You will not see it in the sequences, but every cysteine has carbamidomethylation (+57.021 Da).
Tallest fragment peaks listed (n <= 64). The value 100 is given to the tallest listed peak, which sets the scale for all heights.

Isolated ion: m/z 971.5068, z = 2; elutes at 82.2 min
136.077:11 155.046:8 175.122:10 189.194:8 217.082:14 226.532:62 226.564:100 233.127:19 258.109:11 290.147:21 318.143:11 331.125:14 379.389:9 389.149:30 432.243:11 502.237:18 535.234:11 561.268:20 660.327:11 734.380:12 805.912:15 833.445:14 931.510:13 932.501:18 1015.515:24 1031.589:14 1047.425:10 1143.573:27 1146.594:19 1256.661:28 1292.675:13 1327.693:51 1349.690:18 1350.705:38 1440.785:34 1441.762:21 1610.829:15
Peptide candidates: {"MEQLLALQNQIVGVDDR": 0.99}
PTMs: none
Chemical formula: C82H140N24O28S
Theoretical neutral mass: 1940.9990 Da
Bond coverage: 10 of 16
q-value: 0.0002
Protein match: Importin-95 (FOMPIDRAFT_1025098, S8F6Q1)
Measured neutral mass: 1940.999 Da
Residues whose order the peaks leave open: M1-Q3, N9-I11, G13-D15
Peak annotations: 175.122 is y1; 290.147 is y2; 389.149 is b3; 502.237 is b4; 561.268 is y5; 660.327 is y6; 1015.515 is y9; 1143.573 is y10; 1256.661 is y11; 1327.693 is y12; 1440.785 is y13
Another precursor seems to contribute: TDNPYGFDVVVEATGVEK [z=2] - 217.082 is b2; 331.125 is b3; 432.243 is y4; 931.510 is y9; 1292.675 is y12; 1349.690 is y13

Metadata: Species sampled: Fomitopsis pinicola. Digestion: trypsin. Which instrument? Orbitrap Exploris 480.